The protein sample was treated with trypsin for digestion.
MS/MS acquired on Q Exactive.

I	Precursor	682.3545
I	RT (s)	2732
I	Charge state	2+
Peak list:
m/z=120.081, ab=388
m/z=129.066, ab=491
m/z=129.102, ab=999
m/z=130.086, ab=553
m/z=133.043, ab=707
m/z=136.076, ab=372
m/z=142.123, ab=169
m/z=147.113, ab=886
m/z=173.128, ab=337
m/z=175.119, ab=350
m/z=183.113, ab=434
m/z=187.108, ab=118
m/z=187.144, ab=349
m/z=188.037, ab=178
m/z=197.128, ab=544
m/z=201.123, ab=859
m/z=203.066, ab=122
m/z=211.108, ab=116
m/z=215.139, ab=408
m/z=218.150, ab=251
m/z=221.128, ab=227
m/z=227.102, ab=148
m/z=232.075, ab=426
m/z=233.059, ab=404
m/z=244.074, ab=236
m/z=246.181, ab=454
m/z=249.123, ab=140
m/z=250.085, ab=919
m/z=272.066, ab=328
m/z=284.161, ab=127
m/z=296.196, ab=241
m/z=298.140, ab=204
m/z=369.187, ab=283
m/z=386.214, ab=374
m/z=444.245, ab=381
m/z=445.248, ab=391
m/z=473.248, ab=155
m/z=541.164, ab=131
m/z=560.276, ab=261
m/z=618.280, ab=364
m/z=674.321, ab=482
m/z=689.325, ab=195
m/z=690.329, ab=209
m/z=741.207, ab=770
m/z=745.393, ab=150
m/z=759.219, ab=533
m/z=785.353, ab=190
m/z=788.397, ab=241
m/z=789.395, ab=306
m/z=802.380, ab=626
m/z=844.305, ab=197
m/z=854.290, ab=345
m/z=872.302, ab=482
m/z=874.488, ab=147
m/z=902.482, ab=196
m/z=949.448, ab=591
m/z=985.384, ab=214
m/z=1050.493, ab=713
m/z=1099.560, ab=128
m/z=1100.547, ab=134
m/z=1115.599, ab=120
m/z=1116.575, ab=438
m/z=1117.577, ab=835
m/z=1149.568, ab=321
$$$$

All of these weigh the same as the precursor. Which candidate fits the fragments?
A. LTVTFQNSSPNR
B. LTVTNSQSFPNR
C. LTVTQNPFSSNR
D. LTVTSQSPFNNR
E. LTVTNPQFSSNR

The answer is A. Matched b and y ions by option: 10 for A, 6 for B, 5 for C, 5 for D and 5 for E.

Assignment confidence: 99%
Interpreted peaks: y9 (1050.493) | y7 (802.380) | y8 (949.448) | b2-H2O (197.128) | y6 (674.321) | b2 (215.139) | immonium F (120.081) | y3 (386.214) | y1 (175.119) | a2 (187.144) | y10 (1149.568) | y3-NH3 (369.187) | y5 (560.276) | b3-H2O (296.196) | y7-NH3 (785.353) | y4 (473.248)